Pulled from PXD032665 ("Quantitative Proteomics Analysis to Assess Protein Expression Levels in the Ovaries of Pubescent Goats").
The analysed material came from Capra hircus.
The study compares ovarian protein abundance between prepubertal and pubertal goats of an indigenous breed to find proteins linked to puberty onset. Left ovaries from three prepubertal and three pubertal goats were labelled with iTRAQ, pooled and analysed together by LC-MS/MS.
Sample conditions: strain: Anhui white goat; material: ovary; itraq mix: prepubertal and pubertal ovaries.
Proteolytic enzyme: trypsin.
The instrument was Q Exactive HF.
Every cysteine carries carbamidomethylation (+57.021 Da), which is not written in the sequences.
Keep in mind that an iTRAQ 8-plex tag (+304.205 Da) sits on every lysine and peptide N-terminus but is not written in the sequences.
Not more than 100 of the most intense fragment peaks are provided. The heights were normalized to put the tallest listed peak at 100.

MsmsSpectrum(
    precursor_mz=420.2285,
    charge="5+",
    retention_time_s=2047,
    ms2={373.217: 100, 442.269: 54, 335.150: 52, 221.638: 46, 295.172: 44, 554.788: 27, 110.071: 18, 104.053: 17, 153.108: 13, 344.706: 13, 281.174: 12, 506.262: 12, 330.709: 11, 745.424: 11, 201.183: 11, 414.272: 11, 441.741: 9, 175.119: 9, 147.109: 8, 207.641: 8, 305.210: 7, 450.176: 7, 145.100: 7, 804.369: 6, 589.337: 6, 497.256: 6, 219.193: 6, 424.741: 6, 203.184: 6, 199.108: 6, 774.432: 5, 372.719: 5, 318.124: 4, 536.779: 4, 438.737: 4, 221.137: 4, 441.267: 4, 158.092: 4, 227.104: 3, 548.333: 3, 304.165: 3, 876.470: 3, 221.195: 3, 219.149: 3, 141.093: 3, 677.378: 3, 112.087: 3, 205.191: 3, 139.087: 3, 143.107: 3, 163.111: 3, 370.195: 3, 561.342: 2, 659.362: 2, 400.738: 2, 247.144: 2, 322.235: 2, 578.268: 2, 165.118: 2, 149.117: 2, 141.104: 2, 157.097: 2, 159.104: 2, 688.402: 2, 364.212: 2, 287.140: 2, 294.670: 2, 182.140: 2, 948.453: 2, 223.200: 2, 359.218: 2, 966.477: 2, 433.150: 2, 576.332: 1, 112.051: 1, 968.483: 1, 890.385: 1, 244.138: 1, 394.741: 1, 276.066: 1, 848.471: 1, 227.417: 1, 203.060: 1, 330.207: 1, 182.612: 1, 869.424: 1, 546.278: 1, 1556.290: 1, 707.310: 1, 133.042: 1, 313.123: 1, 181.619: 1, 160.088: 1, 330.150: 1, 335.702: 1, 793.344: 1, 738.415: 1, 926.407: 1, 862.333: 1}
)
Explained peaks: imm. M = 104.053 | imm. H = 110.071 | imm. R-17 = 112.087 | imm. C(cam) = 133.042 | internal VG = 157.097 | y1-17 = 158.092 | y1 = 175.119 | internal FV-28 = 219.149 | b1(2+) = 221.638 | internal FV = 247.144 | internal DC = 276.066 | b2(2+) = 295.172 | internal FVG = 304.165 | tag ion = 305.210 | y2-17 = 318.124 | y2 = 335.150 | b3-18(2+) = 335.702 | b3(2+) = 344.706 | b4-18(2+) = 364.212 | y6(3+) = 370.195 | b4(2+) = 373.217 | a1 = 414.272 | y3-17 = 433.150 | b5(2+) = 438.737 | y4(2+) = 441.741 | b1 = 442.269 | y3 = 450.176 | y5-18(2+) = 497.256 | y5(2+) = 506.262 | y6-17(2+) = 546.278 | internal KD = 548.333 | y6(2+) = 554.788 | a2 = 561.342 | b2 = 589.337 | internal EKD-18 = 659.362 | internal EKD = 677.378 | b3 = 688.402 | b4 = 745.424 | internal PEKD = 774.432 | a5 = 848.471 | b5 = 876.470
Top candidate: HFVGMLPEKDCR
Confidence: high, 99%
Modifications: only the fixed ones
Elemental formula: C78[13C]14H149N25[15N]2O24S2
Error: -2.8 ppm
Explained intensity: 73%
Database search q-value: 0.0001